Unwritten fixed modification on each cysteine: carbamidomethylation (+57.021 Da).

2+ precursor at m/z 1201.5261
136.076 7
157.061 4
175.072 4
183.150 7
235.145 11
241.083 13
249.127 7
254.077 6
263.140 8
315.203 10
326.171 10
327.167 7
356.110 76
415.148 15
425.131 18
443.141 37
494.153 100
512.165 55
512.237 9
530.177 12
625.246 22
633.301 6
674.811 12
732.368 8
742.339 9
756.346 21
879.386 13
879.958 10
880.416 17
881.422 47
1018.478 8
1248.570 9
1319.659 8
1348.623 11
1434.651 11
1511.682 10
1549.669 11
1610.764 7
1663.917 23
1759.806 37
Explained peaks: 249.127 [y2] | 881.422 [y7] | 1018.478 [y8] | 1248.570 [y10] | 1434.651 [y12] | 1549.669 [y13] | 1759.806 [y15] | 880.416 [y15^2] | 241.083 [b2] | 356.110 [b3] | 443.141 [b4] | 530.177 [b5] | 425.131 [b4-H2O] | 512.165 [b5-H2O] | 625.246 [b6-H2O] | 415.148 [a4] | 157.061 [SS-H2O internal] | 175.072 [SS internal] | 235.145 [YV-CO internal] | 263.140 [YV internal] | 326.171 [PLD internal] | 512.237 [PLDGE internal] | 633.301 [PPFQY internal] | 732.368 [PPFQYV internal] | 136.076 [Imm-Y]
Peptide: [Gln->pyro-Glu]-QEDSSLPLDGETEHPPFQYVM
Chance of being right: 0.99
Chemical formula: C106H152N24O38S | Precursor error: -1.8 ppm | Share of listed intensity explained: 65% | Bonds covered: 11 of 20 | Species: Homo sapiens | Neutral mass: 2401.038 Da | Order taken from the database: Q1-E2, P7-L8, G10-E11, T12-E13, P15-Y19, V20-M21

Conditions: Sample from Homo sapiens. Peptide fragmentation: HCD.